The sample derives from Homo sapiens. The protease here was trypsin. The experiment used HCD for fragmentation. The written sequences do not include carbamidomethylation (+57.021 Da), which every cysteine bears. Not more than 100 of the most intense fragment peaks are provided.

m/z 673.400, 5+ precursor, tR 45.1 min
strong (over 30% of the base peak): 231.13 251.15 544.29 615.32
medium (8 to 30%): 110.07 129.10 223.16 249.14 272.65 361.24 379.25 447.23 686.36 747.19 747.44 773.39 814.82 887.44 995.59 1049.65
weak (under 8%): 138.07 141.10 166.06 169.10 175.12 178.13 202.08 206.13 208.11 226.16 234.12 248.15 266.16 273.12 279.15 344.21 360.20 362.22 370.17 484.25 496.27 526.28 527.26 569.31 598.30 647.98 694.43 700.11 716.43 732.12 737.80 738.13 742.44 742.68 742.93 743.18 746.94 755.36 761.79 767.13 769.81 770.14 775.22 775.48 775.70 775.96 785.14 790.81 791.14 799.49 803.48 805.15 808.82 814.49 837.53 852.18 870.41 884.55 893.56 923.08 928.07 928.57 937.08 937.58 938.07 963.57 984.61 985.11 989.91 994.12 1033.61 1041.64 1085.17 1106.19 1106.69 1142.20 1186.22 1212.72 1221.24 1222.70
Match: KHLPASYLYRVVLLRLKLSPKNSAAPSGQR
Match probability: 90%
Alternatives: none in contention
Mods: none
Molecular formula: C153H256N46O39
Monoisotopic mass: 3361.9463 Da
Matched intensity: 58%
Backbone bonds with an ion: 10 of 29
From protein: Raftlin-2 (RFTN2, Q52LD8)
Location: 90-119
Measured neutral mass: 3361.964 Da
Order not shown by the fragments: K1-H2, P4-K21, G28-Q29
Matched peaks:
110.07: H immonium
141.10: int PA-CO
169.10: int PA
175.12: y1+
202.08: int NS
223.16: int HL-CO
226.16: int PK
248.15: b2-H2O+
249.14: b2-NH3+
251.15: int HL
266.16: b2+
272.65: y5++
273.12: int NSA
360.20: y3+
361.24: b3-H2O+
362.22: b3-NH3+
370.17: int PSGQ
379.25: b3+
447.23: y4+
526.28: y5-H2O+
527.26: y5-NH3+
544.29: y5+
569.31: int PKNSAA
598.30: y6-NH3+
615.32: y6+
686.36: y7+
773.39: y8+
870.41: y9-NH3+
887.44: y9+
995.59: y27+++